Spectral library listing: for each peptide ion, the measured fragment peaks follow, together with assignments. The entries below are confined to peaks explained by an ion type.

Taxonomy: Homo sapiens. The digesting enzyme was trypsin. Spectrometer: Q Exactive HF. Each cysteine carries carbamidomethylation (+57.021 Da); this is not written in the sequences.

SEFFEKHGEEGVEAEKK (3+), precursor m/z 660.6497
110.07[16.43] "immonium H"
120.08[58.35] "immonium F"
129.10[100.00] "y1-H2O+"
130.09[12.61] "y1-NH3+"
147.11[18.54] "y1+"
189.09[78.17] "a2+"
217.08[71.97] "b2+"
275.21[30.47] "y2+"
606.80[10.20] "y11++"
735.35[16.17] "y13++"
760.41[10.10] "y7+"
808.89[15.17] "y14++"
882.42[12.08] "y15++"
1075.52[14.53] "y10+"
1212.57[10.80] "y11+"
Match confidence: high, 99%

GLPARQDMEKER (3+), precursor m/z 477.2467
102.06[2.16] "immonium E"
104.05[2.03] "immonium M"
143.12[71.04] "a2+"
171.11[9.22] "b2+"
175.12[17.47] "y1+"
304.16[2.88] "y2+"
346.67[3.34] "y5++"
420.54[39.01] "y10+++"
432.26[11.25] "y3+"
546.27[2.51] "y8++"
561.30[8.83] "y4+"
568.28[15.09] "int(PARQD)"
572.78[1.62] "y9-H2O++"
573.27[1.78] "y9-NH3++"
573.78[2.08] "y9-NH3++ isotope"
581.78[22.18] "y9++"
621.31[1.74] "y10-H2O++"
621.80[17.03] "y10-NH3++"
630.31[100.00] "y10++"
692.34[7.95] "y5+"
Match confidence: high, 99%

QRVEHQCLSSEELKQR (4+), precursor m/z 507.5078
101.07[25.90] "a1+"
102.06[45.49] "immonium E"
110.07[61.73] "immonium H"
175.12[75.16] "y1+"
207.63[8.64] "y3-NH3++"
216.14[7.44] "y3++"
272.68[15.62] "y4++"
286.15[11.17] "y2-NH3+"
303.18[63.79] "y2+"
325.67[25.09] "b5++"
328.20[11.68] "y5-H2O++"
389.70[36.10] "b6++"
414.25[7.16] "y3-NH3+"
431.27[100.00] "y3+"
461.20[9.82] "b7-NH3++"
469.72[55.17] "b7++"
488.76[15.46] "y8++"
503.25[28.26] "parent-NH3++++"
503.50[15.22] "parent-NH3++++ isotope"
513.28[66.04] "b4+"
526.26[13.31] "b8++"
544.35[50.00] "y4+"
560.77[14.31] "b9-H2O++"
569.77[7.88] "b9++"
604.78[8.88] "b10-NH3++"
622.35[7.46] "a5+"
625.31[15.43] "y10++"
650.33[61.37] "b5+"
668.81[11.34] "b11-H2O++"
673.40[25.83] "y5+"
680.83[11.23] "y11-NH3++"
742.33[7.93] "b12++"
778.40[15.21] "b6+"
802.45[24.26] "y6+"
976.50[26.21] "y8+"
Match confidence: high, 99%